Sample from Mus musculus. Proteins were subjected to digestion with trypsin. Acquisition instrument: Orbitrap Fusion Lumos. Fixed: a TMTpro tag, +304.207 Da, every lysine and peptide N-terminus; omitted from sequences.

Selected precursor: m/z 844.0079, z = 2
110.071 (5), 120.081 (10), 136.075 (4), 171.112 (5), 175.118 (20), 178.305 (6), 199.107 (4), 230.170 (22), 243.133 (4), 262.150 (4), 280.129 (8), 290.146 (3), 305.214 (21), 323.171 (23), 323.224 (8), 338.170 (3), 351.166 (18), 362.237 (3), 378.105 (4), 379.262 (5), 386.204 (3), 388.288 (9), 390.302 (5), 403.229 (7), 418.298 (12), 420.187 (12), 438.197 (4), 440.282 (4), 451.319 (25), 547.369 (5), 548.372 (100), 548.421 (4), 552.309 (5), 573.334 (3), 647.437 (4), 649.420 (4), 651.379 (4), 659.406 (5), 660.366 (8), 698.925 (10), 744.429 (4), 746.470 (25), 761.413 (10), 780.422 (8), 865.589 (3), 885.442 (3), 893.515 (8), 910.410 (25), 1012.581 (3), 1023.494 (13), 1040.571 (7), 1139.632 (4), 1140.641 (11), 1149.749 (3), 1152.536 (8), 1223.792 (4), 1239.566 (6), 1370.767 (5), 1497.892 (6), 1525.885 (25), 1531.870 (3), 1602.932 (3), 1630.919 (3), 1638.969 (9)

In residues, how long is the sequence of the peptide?
Its length is 9 residues.

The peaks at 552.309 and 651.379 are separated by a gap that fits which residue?
Here the gap is 99.070, a match for valine (V) with its residue mass of 99.068.

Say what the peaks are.
| m/z | ion |
|---|---|
| 451.319 | y_1 |
| 548.372 | y_2 |
| 647.437 | y_3 |
| 362.237 | b_1 |
| 552.309 | b_2 |
| 651.379 | b_3 |
| 780.422 | b_4 |
| 893.515 | b_5 |
| 1040.571 | b_6 |
| 1139.632 | b_7 |
| 1012.581 | a_6 |
| 120.081 | imm(F) |
| 305.214 | whole tag |

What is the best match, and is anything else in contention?
1) GW(kyn)VELFVPK - 90%

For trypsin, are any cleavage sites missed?
No missed cleavages.

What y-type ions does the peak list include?
y1, y2 and y3.

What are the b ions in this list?
b1, b2, b3, b4, b5, b6 and b7.